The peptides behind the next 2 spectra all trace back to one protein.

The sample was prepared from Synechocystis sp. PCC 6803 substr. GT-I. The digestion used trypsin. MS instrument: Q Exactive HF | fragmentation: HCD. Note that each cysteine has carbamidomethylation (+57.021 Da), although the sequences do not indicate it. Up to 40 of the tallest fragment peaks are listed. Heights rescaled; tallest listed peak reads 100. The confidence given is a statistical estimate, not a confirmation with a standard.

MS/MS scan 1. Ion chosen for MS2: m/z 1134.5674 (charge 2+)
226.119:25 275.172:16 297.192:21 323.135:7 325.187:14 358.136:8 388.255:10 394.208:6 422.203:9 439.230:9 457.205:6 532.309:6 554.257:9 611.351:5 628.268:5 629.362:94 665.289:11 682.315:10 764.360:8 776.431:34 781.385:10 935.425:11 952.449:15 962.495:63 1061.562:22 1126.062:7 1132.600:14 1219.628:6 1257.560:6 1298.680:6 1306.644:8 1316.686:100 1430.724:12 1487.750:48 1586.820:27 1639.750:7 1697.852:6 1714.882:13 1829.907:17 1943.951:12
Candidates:
#1 GPAVNN[Deamidated]QVGNPSAVGEFPGSLGAK: very strong
Identified fragments: b3 226.119, y3 275.172, a4 297.192, b4 325.187, internal NN[Deamidated]Q 358.136, y4 388.255, b5-17 422.203, b5 439.230, internal VNN[Deamidated]Q 457.205, y6 532.309, b6 554.257, y7-18 611.351, y7 629.362, b7-17 665.289, b7 682.315, b8-17 764.360, y8 776.431, b8 781.385, b10-17 935.425, b10 952.449, y10 962.495, y11 1061.562, prec-17(2+) 1126.062, y12 1132.600, y13 1219.628, y14-18 1298.680, b14 1306.644, y14 1316.686, y15 1430.724, y16 1487.750, y17 1586.820, y18-17 1697.852, y18 1714.882, y19 1829.907, y20 1943.951

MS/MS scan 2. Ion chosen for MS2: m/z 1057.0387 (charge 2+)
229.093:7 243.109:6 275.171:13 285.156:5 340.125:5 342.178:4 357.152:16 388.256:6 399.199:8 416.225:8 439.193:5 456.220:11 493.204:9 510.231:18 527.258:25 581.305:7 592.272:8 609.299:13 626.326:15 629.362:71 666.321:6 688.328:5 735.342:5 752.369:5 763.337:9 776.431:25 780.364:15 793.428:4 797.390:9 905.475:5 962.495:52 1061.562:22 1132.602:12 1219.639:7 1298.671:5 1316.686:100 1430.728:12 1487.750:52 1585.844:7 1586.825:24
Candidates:
#1 AVNNQVGNPSAVGEFPGSLGAK: very strong
Identified fragments: internal NN 229.093, internal NQ 243.109, y3 275.171, b3 285.156, internal NQV 342.178, internal NNQ 357.152, y4 388.256, b4 399.199, internal VNNQ 456.220, b5-17 510.231, b5 527.258, b6-17 609.299, b6 626.326, y7 629.362, b7-17 666.321, y8 776.431, b8-17 780.364, b8 797.390, y9 905.475, y10 962.495, y11 1061.562, y12 1132.602, y13 1219.639, y14-18 1298.671, y14 1316.686, y15 1430.728, y16 1487.750, y17 1586.825

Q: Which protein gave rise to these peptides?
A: Phycobiliprotein ApcE (apcE, Q55544).

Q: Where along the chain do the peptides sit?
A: GPAVNNQVGNPSAVGEFPGSLGAK (488-511), AVNNQVGNPSAVGEFPGSLGAK (490-511).

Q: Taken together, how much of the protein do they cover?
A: The sequence coverage is 24 of 896 residues, equal to 3%.